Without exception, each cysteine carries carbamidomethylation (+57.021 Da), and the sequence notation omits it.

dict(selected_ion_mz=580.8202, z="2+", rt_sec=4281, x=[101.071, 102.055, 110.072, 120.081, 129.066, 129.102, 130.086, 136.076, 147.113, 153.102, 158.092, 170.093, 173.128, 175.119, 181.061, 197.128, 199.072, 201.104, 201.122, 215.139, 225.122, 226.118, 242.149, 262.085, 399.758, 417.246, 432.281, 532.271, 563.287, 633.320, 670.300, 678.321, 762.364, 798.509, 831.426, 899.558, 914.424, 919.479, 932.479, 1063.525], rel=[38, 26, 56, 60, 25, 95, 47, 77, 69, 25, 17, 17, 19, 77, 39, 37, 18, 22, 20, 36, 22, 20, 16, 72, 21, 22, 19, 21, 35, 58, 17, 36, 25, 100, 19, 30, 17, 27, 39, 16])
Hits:
- NM[+15.9949]TPGIVTALK | 90%
Mods: oxidation on M2
Calculated mass: 1159.6271 Da
Precursor error: -1.1 ppm
Share of listed intensity explained: 31%
Cleavages seen: 4 of 10
Protein match: fMet-Leu-Phe receptor (Fpr1, P33766)
Protein positions: 285-295
Taxon: Mus musculus
Order taken from the database: N1-M2, P4-V7, T8-L10
Explained peaks: 798.509 y8, 129.102 y1-H2O, 262.085 b2, 147.113 y1, 130.086 y1-NH3, 899.558 y9, 399.758 y8++, 432.281 y4

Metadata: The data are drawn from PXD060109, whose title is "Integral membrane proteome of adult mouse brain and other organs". Sample species: Mus musculus. The sample: genotype: wild type; material: lung; extract: integral membrane fraction (carbonate-extracted); time: adult. Digestion: trypsin.